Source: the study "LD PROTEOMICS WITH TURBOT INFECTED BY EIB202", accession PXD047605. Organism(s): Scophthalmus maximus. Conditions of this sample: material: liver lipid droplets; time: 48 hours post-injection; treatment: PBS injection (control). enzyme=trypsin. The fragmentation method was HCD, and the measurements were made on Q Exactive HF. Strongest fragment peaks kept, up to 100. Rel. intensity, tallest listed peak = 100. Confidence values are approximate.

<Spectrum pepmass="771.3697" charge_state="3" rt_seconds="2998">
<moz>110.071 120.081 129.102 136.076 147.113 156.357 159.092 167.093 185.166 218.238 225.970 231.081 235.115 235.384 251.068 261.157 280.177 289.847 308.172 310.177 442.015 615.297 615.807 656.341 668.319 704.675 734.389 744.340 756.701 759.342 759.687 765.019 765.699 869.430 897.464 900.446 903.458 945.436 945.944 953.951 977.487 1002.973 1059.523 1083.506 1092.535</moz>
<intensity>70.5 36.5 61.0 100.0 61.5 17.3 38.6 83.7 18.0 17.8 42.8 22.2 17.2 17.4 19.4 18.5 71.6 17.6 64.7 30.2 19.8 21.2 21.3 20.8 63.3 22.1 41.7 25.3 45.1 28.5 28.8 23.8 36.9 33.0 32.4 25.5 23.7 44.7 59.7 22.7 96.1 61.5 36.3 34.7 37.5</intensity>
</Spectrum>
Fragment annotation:
110.071	imm H
129.102	y1-H2O
136.076	imm Y
147.113	y1
159.092	imm W
167.093	a1
280.177	a2
308.172	b2
310.177	y2
615.297	y10++
668.319	b10++
734.389	b6
765.699	precursor-NH3+++
897.464	b7
945.436	b15++
945.944	b15++ isotope
977.487	y8
1002.973	y16++
1059.523	y17++
1083.506	b17++
1092.535	y9
Proposed peptide: H(cam)LVQAQYWHDPLNDDLYK [75%] or (cam)-HLVQAQYWHDPLNDDLYK [10%]
Neutral mass: 2311.087 Da